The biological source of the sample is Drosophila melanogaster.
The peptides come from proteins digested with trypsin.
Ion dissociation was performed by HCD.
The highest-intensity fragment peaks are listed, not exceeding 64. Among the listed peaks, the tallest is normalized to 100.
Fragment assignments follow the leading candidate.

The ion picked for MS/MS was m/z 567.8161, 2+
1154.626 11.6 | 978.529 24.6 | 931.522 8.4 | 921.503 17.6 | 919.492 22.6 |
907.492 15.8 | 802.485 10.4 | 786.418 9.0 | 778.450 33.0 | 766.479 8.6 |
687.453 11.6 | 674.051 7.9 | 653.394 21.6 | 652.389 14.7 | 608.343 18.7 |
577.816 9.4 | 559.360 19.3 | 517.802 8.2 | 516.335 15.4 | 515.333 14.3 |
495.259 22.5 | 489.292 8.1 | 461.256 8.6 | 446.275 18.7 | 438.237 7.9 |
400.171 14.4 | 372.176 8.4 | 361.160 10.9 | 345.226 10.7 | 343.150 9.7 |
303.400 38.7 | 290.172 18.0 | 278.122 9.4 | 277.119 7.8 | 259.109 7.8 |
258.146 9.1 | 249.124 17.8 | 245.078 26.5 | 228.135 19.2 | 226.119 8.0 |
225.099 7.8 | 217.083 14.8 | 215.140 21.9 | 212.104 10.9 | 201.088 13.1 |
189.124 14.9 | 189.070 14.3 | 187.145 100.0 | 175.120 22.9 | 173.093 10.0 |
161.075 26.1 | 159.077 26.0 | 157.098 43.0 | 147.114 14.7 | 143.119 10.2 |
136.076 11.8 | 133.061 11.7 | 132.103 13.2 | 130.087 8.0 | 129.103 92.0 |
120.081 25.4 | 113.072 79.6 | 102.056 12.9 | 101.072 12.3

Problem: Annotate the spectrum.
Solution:
a2: 129.10
b2: 157.10
y7: 778.45
y9: 978.53
y4: 495.26
b3: 228.14
y5: 608.34
y8: 907.49
y1: 147.11
imm(E): 102.06
imm(Q): 101.07
imm(Y): 136.08
y2-NH3: 258.15
y1-NH3: 130.09
y3: 438.24

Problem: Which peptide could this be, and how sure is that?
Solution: GVAEGLLGYQK, 99%

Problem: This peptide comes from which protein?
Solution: Mitochondrial glutamate carrier 2 (GC1, Q9VGF7), residues 310 to 320.

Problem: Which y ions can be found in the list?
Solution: y1, y3, y4, y5, y7, y8 and y9.

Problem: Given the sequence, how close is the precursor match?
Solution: Theoretical m/z 567.8113; mass error +8.4 ppm.

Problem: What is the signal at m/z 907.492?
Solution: m/z: 907.492 | Ion: y8 | Description: the last 8 residues (EGLLGYQK), charge 1+